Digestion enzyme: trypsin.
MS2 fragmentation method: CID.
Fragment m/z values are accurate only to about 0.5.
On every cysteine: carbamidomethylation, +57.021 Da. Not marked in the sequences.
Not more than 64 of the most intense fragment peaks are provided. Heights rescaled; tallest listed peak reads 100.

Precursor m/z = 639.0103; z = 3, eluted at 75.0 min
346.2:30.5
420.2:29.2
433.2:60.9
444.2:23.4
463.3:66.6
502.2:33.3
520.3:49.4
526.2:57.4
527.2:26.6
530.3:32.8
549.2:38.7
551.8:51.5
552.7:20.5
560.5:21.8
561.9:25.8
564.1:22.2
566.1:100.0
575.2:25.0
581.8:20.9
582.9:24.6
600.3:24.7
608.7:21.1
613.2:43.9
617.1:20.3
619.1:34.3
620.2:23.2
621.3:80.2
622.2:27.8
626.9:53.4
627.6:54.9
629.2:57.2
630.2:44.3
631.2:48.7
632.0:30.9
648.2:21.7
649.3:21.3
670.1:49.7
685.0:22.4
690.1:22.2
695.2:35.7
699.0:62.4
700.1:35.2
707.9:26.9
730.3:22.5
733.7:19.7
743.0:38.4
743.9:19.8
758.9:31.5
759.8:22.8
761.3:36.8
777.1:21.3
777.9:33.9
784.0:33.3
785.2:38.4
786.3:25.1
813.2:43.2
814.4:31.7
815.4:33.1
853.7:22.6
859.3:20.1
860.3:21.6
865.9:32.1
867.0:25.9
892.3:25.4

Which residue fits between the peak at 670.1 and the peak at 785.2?
They sit 115.1 apart, and that matches aspartate (D) (residue mass 115.0).

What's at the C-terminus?
K (lysine).

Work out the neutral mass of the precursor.
(m/z − 1.00728) × 3 = 1914.009 Da.

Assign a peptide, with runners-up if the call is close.
- LSSELVAIVFADGSPAGGPK 99%

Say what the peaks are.
566.1 -> b11++, 526.2 -> y6+, 629.2 -> b6+, 551.8 -> y12++, 670.1 -> y8+, 613.2 -> y7+, 813.2 -> b8+, 785.2 -> y9+, 695.2 -> b14++, 502.2 -> y11++, 530.3 -> b10++ or b5+, 527.2 -> y6+ isotope, 786.3 -> y9+ isotope

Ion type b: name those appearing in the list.
b6, b8, b11 and b14.

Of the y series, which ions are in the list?
y6, y7, y8, y9, y11 and y12.